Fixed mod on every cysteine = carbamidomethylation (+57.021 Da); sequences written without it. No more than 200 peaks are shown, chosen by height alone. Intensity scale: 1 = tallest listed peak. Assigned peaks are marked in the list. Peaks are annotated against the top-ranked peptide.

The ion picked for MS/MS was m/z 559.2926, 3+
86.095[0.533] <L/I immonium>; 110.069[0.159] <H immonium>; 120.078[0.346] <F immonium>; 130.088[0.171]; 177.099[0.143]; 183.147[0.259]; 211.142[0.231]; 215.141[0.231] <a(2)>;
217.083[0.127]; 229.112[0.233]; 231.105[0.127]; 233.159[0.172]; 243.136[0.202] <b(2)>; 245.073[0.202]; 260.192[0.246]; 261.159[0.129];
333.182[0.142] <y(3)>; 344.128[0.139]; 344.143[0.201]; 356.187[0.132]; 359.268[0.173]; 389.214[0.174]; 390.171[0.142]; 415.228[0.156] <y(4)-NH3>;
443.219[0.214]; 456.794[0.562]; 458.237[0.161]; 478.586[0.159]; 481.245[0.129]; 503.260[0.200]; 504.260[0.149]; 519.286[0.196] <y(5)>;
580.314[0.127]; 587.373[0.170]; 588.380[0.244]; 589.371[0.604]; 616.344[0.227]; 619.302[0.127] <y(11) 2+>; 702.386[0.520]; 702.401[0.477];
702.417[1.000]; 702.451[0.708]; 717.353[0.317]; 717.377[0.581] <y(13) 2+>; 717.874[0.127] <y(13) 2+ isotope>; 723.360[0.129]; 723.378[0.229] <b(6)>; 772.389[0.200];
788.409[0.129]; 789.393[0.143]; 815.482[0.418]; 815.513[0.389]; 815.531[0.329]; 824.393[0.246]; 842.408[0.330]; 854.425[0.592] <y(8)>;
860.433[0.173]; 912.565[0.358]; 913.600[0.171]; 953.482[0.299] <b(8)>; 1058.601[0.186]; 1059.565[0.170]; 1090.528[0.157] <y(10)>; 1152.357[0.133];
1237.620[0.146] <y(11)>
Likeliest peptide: IEPVFHVMGFSVTGR [0.99]
PTMs: none
Molecular formula: C77H118N20O20S
Calculated monoisotopic mass: 1674.8552 Da
Intensity explained: 25%
Precursor neutral mass: 1674.856 Da
Order not fixed by the main ion series: I1-E2, P3-V4, G9-F10, S11-V12, T13-R15

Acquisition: The specimen is from Homo sapiens. Enzyme: trypsin. The spectra were recorded on TripleTOF 5600.